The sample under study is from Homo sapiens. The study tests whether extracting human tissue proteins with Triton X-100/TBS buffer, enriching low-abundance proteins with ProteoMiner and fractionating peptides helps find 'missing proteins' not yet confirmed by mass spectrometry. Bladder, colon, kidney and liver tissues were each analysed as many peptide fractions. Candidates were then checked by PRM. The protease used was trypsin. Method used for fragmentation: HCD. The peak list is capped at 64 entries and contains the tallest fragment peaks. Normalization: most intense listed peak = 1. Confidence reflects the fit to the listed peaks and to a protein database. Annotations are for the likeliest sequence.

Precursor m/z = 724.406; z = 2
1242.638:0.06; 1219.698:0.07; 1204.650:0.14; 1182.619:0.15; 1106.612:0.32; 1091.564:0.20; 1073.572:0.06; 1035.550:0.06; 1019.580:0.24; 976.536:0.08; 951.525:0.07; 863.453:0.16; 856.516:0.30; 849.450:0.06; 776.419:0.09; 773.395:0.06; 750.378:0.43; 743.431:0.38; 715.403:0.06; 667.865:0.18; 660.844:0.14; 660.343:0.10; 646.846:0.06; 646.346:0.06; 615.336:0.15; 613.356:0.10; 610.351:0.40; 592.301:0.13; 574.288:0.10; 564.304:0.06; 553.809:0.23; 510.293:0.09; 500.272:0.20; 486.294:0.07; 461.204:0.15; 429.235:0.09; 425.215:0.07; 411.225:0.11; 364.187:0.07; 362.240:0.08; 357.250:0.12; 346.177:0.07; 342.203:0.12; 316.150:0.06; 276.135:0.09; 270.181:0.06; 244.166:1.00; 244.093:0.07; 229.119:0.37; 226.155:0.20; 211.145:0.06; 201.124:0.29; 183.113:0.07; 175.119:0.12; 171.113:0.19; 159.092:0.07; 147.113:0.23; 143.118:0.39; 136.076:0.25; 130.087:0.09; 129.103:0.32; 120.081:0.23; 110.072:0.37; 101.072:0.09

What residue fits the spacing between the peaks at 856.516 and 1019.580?
The residue mass of tyrosine (Y) is 163.063, which matches the gap of 163.064.

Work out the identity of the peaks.
y2	244.166
y10++	610.351
y6	743.431
b2	229.119
y1-H2O	129.103
y9	1106.612
y7	856.516
a2	201.124
Imm-Y	136.076
y8	1019.580
y9++	553.809
y1	147.113
b9	1091.564
internal IKEE	500.272
y2-H2O	226.155
y11++	667.865
y5	615.336
b10	1204.650
b5	592.301
y3	357.250
b3	342.203
b4-H2O	411.225
b5-H2O	574.288
y8++	510.293
b4	429.235
y1-NH3	130.087
internal LSY	364.187
y4	486.294
y10	1219.698
internal LSY-H2O	346.177
parent-H2O++	715.403
internal DLS	316.150
a5	564.304
internal LP	211.145

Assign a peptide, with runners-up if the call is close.
LDLSYIKEELPK [99%]

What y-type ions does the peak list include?
y1, y2, y3, y4, y5, y6, y7, y8, y9, y10 and y11.